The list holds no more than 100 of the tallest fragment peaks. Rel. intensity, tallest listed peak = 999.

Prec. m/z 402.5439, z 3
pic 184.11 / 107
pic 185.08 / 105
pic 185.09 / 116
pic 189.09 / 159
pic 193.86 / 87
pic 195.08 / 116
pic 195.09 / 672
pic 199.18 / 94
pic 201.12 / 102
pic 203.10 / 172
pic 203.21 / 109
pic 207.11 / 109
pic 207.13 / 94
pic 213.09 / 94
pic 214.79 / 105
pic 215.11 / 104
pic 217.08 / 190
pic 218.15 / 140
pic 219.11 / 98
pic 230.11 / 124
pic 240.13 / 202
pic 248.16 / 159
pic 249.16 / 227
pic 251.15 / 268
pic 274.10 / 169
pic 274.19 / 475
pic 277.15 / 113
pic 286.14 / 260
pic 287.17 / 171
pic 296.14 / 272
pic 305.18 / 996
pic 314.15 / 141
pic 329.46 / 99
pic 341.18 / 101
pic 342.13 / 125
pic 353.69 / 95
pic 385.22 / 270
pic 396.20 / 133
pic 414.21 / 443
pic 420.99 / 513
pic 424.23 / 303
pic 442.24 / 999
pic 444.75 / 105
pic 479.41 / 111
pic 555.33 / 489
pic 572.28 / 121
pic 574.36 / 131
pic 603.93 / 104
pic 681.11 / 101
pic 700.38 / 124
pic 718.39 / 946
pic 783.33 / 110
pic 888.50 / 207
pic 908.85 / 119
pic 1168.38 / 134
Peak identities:
y2 +TK 248.16
y3 +G 305.18
y4 +H 442.24
y5 +L 555.33
y6 +Y 718.39
y8 +GI 888.50
y8^2 444.75
b2 +TT 203.10
y3-H2O 287.17
y4-H2O 424.23
y6-H2O 700.38
b2-H2O 185.09
internal TDG 274.10
internal DGI 286.14
internal HGT 296.14
internal YLH 414.21
Peptide: TTDGIYLHGTK
Assignment confidence: very strong
PTMs: none | Molecular formula: C53H84N14O18 | Precursor mass error: +0.9 ppm | Intensity explained: 48% | From protein: Membrane protein insertase YidC (yidC, Q8KGG2) | Position in protein: 276-286 | Taxon: Chlorobaculum tepidum | Observed mass: 1204.610 Da | Residues the ladder does not order: G4-I5, T10-K11

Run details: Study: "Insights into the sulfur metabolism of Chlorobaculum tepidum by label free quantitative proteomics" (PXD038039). The sample was prepared from Chlorobaculum tepidum TLS. Recorded for this sample: material: extracellular sulfur globules; time: 20 hours post incubation. The digestion used trypsin. MS/MS fragmentation: HCD.